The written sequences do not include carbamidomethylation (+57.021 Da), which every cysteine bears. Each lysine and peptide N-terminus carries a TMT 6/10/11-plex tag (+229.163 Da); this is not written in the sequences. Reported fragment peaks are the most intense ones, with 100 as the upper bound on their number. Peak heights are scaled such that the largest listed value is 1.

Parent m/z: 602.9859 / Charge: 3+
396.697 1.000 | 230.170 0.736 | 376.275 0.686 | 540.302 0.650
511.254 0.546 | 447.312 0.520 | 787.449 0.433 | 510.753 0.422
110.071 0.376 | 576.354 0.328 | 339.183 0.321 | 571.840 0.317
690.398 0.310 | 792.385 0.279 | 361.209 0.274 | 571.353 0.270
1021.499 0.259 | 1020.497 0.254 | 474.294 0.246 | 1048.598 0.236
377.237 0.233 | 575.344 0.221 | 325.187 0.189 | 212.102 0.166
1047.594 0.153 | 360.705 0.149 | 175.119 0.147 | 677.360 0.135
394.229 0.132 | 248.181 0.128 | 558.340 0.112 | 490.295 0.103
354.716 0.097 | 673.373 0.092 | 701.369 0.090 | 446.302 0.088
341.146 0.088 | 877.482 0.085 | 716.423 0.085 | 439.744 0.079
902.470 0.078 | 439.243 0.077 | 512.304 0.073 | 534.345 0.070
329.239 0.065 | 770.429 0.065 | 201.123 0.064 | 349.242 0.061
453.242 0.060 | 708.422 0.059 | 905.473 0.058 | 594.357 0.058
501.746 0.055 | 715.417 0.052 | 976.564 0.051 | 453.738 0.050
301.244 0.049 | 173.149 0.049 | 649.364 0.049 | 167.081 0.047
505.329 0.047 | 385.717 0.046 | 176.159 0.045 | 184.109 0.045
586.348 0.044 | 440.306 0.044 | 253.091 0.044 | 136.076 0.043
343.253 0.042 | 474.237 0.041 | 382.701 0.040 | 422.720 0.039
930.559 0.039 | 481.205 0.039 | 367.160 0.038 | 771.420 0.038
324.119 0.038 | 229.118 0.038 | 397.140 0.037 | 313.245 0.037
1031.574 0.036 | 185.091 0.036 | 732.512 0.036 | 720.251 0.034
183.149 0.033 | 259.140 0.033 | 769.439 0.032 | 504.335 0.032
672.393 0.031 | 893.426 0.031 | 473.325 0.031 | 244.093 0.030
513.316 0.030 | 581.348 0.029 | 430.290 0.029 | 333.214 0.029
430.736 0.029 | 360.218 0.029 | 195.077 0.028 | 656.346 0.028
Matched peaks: immonium H 110.07; immonium Y 136.08; internal PN-CO 184.11; internal DL-CO 201.12; internal PN 212.10; internal DL 229.12; whole tag 230.17; internal NE 244.09; internal HD 253.09; b(3) 2+ 339.18; internal PNE 341.15; a(1) 349.24; y(1) 376.28; b(1) 377.24; y(5)-NH3 2+ 385.72; y(5) 2+ 394.23; b(4) 2+ 396.70; y(2)-NH3 430.29; y(2) 447.31; b(5) 2+ 453.24; internal HDLD 481.21; b(6)-H2O 2+ 501.75; b(6) 2+ 510.75; a(2) 512.30; b(2) 540.30; y(3)-H2O 558.34; y(3) 576.35; a(3) 649.36; y(4)-H2O 672.39; y(4)-NH3 673.37; b(3) 677.36; y(4) 690.40; y(5)-H2O 769.44; y(5)-NH3 770.43; y(5) 787.45; b(4) 792.39; y(6) 902.47; b(5) 905.47; b(6) 1020.50; b(6) M+1 1021.50
Top candidate: FYHDLDPNEAK
How sure: 99%
Modified residues: only the fixed ones; Calculated monoisotopic mass: 1805.9354 Da; Mass error: +0.3 ppm; Bonds covered: 10 of 10; Protein: Heat shock 70 kDa protein 12A (HSPA12A, O43301); Taxon: Homo sapiens; Observed mass: 1805.936 Da; Specificity: one end was not made by the enzyme

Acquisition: Species listed for the study: Homo sapiens and Mus musculus. The sample: method: TMT isobaric labelling, high pH reversed-phase fractionation, nanoLC-MS/MS DDA; fraction: fraction 11. For digestion, trypsin was used. Fragmentation was carried out by HCD.